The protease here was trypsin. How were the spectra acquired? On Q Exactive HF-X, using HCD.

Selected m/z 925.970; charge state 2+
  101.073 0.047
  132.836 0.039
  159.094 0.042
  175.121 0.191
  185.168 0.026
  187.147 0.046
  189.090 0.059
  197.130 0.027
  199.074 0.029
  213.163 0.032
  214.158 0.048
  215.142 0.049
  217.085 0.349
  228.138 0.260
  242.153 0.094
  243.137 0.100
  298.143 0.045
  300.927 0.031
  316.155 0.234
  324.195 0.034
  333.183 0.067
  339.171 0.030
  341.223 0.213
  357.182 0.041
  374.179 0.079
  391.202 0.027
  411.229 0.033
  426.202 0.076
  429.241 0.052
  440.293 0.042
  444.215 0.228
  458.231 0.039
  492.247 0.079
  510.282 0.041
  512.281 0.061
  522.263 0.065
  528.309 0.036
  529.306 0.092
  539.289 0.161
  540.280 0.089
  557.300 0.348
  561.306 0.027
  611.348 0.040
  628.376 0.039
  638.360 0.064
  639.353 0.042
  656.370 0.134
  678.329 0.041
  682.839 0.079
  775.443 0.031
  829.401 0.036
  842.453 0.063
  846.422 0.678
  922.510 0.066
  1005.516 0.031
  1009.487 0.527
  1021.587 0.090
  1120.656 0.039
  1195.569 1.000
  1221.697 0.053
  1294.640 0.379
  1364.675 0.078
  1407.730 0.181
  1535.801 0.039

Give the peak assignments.
* 101.07 = immonium Q
* 159.09 = immonium W
* 175.12 = y1+
* 185.17 = LV-CO internal
* 189.09 = a2+
* 199.07 = b2-H2O+
* 213.16 = LV internal
* 214.16 = QL-CO internal
* 217.09 = b2+
* 228.14 = VQ internal
* 242.15 = QL internal
* 298.14 = b3-H2O+
* 316.16 = b3+
* 339.17 = EVQ-H2O internal
* 341.22 = VQL internal
* 357.18 = EVQ internal
* 391.20 = y3+
* 426.20 = b4-H2O+
* 440.29 = VQLV internal
* 444.22 = b4+
* 492.25 = y4+
* 529.31 = a5+
* 539.29 = b5-H2O+
* 557.30 = b5+
* 628.38 = a6+
* 638.36 = b6-H2O+
* 656.37 = b6+
* 678.33 = y5+
* 829.40 = y7-NH3+
* 842.45 = b7+
* 846.42 = y7+
* 1005.52 = b8+
* 1009.49 = y8+
* 1195.57 = y9+
* 1294.64 = y10+
* 1407.73 = y11+

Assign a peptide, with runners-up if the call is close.
SEVQLVWYPAWTTDR 0.99

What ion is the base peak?
For m/z 1195.569, the assignment is y9+: the last 9 residues (WYPAWTTDR), charge 1+.

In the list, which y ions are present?
y1, y3, y4, y5, y7, y8, y9, y10 and y11.

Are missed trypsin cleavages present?
The peptide contains none.